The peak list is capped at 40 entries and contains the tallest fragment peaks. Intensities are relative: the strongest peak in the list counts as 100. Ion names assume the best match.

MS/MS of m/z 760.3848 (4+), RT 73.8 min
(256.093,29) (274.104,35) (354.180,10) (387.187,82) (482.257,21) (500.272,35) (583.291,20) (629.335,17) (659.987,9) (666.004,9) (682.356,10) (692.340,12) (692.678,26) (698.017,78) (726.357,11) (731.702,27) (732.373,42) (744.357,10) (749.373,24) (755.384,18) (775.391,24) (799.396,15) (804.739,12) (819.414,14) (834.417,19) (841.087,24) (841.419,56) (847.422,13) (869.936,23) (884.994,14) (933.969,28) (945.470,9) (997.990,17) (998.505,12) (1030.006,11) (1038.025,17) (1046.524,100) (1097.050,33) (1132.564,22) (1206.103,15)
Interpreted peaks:
m/z 583.291: y_5
m/z 682.356: y_6 +V
m/z 819.414: y_7 +H
m/z 749.373: y_13++
m/z 834.417: y_15++ +AV
m/z 869.936: y_16++ +A
m/z 933.969: y_17++ +Q
m/z 997.990: y_18++ +Q
m/z 1046.524: y_19++ +P
m/z 698.017: y_19+++
m/z 1097.050: y_20++ +T
m/z 731.702: y_20+++
m/z 1132.564: y_21++ +A
m/z 755.384: y_21+++
m/z 1206.103: y_22++ +F
m/z 274.104: b_3 +DSA
m/z 387.187: b_4 +L
m/z 500.272: b_5 +I
m/z 775.391: b_7 +QF
m/z 1038.025: y_19-NH3++
m/z 256.093: b_3-H2O
m/z 482.257: b_5-H2O
m/z 354.180: internal-PQQ
Interpretation: DSALIQFATPQQAAVAHQNLDHVTMFGK, very high
Elemental formula: C134H208N38O41S
Calculated monoisotopic mass: 3037.5080 Da
Precursor mass error: +0.7 ppm
Intensity explained: 70%
Bonds covered: 15 of 27

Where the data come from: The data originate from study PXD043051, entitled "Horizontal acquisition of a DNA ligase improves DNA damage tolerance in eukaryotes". Sample: Adineta vaga. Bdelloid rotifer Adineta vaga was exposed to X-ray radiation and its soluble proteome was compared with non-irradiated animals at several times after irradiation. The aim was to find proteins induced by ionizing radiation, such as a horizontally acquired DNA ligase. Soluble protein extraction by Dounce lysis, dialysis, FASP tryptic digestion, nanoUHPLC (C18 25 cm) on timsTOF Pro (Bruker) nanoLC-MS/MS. Experimental condition: material: whole animal soluble protein extract. Protease: trypsin. These spectra were measured on timsTOF Pro.